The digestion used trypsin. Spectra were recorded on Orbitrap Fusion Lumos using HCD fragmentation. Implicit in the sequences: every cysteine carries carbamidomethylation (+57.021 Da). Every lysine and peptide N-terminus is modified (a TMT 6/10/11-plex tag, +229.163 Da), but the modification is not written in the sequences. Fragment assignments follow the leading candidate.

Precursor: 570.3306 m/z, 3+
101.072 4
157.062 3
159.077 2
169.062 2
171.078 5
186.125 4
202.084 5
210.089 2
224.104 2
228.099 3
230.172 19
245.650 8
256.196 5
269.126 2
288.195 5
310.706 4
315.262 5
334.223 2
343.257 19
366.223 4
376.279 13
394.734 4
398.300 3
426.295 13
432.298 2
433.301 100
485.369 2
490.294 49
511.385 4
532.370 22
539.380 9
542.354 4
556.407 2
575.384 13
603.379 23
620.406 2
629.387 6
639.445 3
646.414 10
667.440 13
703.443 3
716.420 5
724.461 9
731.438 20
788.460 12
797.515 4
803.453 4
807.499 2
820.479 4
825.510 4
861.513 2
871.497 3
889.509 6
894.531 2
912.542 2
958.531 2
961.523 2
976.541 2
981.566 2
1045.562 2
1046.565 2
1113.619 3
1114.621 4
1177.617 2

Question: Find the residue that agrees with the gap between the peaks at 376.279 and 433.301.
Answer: gap=57.022; residue=glycine (G); residue mass=57.021

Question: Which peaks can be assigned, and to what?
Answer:
- y1, 376.279
- y2, 433.301
- y3, 532.370
- y4, 646.414
- y6, 820.479
- b1, 343.257
- b2, 490.294
- b3, 603.379
- b4, 731.438
- b5, 788.460
- b6, 889.509
- b7, 976.541
- b9, 1177.617
- y4-NH3, 629.387
- y5-NH3, 716.420
- y6-NH3, 803.453
- y8-NH3, 961.523
- b2-CH4SO, 426.295
- b3-CH4SO, 539.380
- b4-CH4SO, 667.440
- b5-CH4SO, 724.461
- b6-CH4SO, 825.510
- b6-H2O, 871.497
- b7-CH4SO, 912.542
- b7-H2O, 958.531
- b8-H2O, 1045.562
- b9-CH4SO, 1113.619
- a1, 315.262
- a3, 575.384
- a4, 703.443
- a6, 861.513
- internal GT, 159.077
- internal SN, 202.084
- immonium Q, 101.072
- intact tag, 230.172
- b8-H2O iso1, 1046.565
- b9-CH4SO iso1, 1114.621

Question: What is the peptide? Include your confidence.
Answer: {"LM[+15.9949]IQGTSSNVGK": "99%"}

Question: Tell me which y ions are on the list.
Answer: y1, y2, y3, y4 and y6.

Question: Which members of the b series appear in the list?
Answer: b1, b2, b3, b4, b5, b6, b7 and b9.

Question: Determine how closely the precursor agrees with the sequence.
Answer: The deviation from the calculated m/z of 570.3271 is +6.1 ppm.